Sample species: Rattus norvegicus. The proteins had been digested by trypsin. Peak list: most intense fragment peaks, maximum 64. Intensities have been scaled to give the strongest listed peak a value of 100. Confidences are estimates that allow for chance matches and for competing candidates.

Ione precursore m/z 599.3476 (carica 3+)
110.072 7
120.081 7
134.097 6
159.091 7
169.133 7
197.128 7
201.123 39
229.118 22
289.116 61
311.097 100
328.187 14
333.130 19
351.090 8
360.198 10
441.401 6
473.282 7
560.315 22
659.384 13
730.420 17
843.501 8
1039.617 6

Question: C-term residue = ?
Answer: Arginine (R).

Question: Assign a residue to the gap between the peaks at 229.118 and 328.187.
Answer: Here the gap is 99.069, a match for valine (V) with its residue mass of 99.068.

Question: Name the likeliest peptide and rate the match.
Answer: DIVLTQSPVLAVSLGQR [99%]

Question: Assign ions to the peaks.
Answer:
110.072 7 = ?
120.081 7 = ?
134.097 6 = ?
159.091 7 = ?
169.133 7 = internal PV-CO
197.128 7 = internal PV
201.123 39 = a2
229.118 22 = b2
289.116 61 = ?
311.097 100 = ?
328.187 14 = b3
333.130 19 = ?
351.090 8 = ?
360.198 10 = y3
441.401 6 = ?
473.282 7 = y4
560.315 22 = y5
659.384 13 = y6
730.420 17 = y7
843.501 8 = y8
1039.617 6 = y10

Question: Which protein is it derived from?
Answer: Ig-like domain-containing protein (ENSRNOG00000070134, A0A8I6GA77), residues 1 to 17.

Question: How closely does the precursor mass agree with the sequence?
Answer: The theoretical value, m/z 599.3474, yields a relative error of +0.3 ppm.